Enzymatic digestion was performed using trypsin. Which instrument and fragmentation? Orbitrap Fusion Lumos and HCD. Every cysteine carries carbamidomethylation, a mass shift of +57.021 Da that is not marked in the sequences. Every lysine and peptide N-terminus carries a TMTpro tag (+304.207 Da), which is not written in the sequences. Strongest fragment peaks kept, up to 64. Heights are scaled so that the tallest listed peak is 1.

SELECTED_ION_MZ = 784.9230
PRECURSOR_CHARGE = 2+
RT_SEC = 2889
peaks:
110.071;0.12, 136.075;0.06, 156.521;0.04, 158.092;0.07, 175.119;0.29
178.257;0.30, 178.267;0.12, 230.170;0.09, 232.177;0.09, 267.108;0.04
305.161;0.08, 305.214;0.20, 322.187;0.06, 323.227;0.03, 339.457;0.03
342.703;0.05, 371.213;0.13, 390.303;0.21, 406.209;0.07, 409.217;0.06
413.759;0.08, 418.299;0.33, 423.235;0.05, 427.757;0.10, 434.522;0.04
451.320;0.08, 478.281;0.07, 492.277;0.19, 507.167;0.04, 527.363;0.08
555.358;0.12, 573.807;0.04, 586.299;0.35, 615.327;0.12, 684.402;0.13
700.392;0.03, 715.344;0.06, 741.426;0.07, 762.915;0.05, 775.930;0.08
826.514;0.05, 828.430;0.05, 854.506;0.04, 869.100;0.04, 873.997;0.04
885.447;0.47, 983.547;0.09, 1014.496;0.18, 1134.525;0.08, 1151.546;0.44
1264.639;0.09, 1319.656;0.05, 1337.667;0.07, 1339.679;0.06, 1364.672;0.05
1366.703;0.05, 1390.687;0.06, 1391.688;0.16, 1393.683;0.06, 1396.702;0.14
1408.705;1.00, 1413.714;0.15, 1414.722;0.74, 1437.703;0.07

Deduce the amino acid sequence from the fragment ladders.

The precursor sits at m/z 784.9230 with charge 2+, so the neutral mass is 1567.831 Da.

Reading the y ions from the C-terminus, with water plus a proton (19.018) as the start:
y1 175.119: +156.101 = R
y2 322.187: +147.068 = F
y3 423.235: +101.048 = T
y4 586.299: +163.064 = Y
y5 715.344: +129.045 = E
y6 828.430: +113.086 = L/I
y7 885.447: +57.017 = G
y8 1014.496: +129.049 = E
y9 1151.546: +137.050 = H
Subtracting the last y ion from MH+: 417.29 = L/I with the terminal +304.21

b series, N-terminal end first, starting from the mass of a proton (1.007):
b1 418.299: +417.292 = L/I with the terminal +304.21
b2 555.358: +137.059 = H
b3 684.402: +129.044 = E
b4 741.426: +57.024 = G
b5 854.506: +113.080 = L/I
b6 983.547: +129.041 = E

Matched to LHEGIEYTFR, 1567.832 Da calc. The ladders do not distinguish L from I.

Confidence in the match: 0.99
Peak assignments: y1 = 175.119 | y2 = 322.187 | y3 = 423.235 | y4 = 586.299 | y5 = 715.344 | y6 = 828.430 | y7 = 885.447 | y8 = 1014.496 | y9 = 1151.546 | b1 = 418.299 | b2 = 555.358 | b3 = 684.402 | b4 = 741.426 | b5 = 854.506 | b5^2+ = 427.757 | b6 = 983.547 | b6^2+ = 492.277 | b7^2+ = 573.807 | y1-NH3 = 158.092 | y2-NH3 = 305.161 | y3-NH3 = 406.209 | y9-NH3 = 1134.525 | b8-H2O^2+ = 615.327 | a1 = 390.303 | a2 = 527.363 | a5 = 826.514 | int(HE) = 267.108 | imm H = 110.071 | imm Y = 136.075 | tag ion = 305.214